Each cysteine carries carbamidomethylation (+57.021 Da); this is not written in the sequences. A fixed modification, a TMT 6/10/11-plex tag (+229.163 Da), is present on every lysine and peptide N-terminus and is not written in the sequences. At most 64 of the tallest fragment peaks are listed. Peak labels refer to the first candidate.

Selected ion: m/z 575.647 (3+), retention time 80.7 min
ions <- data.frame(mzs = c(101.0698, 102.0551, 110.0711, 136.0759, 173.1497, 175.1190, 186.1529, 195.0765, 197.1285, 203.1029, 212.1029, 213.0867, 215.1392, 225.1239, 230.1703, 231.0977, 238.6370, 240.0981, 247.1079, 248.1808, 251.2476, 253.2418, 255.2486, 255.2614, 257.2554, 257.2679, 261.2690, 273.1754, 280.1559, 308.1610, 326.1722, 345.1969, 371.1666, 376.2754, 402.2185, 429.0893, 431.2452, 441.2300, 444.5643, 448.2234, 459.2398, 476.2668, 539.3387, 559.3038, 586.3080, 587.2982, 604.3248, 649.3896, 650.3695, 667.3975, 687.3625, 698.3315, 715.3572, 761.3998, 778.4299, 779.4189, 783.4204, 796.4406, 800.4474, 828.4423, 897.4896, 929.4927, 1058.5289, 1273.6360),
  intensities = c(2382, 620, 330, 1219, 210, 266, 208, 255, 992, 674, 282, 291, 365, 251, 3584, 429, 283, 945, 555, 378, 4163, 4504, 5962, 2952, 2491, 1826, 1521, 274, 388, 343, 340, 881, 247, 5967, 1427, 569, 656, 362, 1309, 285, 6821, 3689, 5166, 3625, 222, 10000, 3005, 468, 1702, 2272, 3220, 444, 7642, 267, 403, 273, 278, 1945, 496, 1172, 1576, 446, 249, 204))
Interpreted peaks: 376.2754 [y1 +K], 539.3387 [y2 +Y], 667.3975 [y3 +Q], 796.4406 [y4 +E], 897.4896 [y5 +T], 345.1969 [b1 +D], 402.2185 [b2 +G], 459.2398 [b3 +G], 587.2982 [b4 +Q], 715.3572 [b5 +Q], 828.4423 [b6 +L], 929.4927 [b7 +T], 1058.5289 [b8 +E], 649.3896 [y3-H2O], 650.3695 [y3-NH3], 778.4299 [y4-H2O], 779.4189 [y4-NH3], 441.2300 [b3-H2O], 698.3315 [b5-NH3], 431.2452 [a3], 559.3038 [a4], 687.3625 [a5], 800.4474 [a6], 197.1285 [int(LT-H2O)], 203.1029 [int(TE-CO)], 213.0867 [int(TE-H2O)], 215.1392 [int(LT)], 231.0977 [int(TE)], 371.1666 [int(GGQQ)], 101.0698 [imm. Q], 102.0551 [imm. E], 136.0759 [imm. Y], 230.1703 [tag ion]
Proposed peptides:
#1 DGGQQLTEQYK 99%
Modifications: only the fixed ones
Elemental formula: C69[13C]8H123N17[15N]2O25
Monoisotopic mass: 1723.9147 Da
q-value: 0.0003
Protein match: Maleylacetoacetate isomerase (A0A3Q2EJS9)
Organism: Cyprinodon variegatus
Observed mass: 1723.919 Da

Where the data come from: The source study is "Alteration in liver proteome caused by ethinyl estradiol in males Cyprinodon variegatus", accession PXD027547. The sample was taken from Cyprinodon variegatus. The sample: run type: fraction series; material: liver; sex: male; TMT mix: 5 ethinyl estradiol 100 ng/L pools and 5 solvent control (DMSO) pools; time: 7 days exposure. Digestion of the proteins employed trypsin. The instrument was LTQ Orbitrap Elite.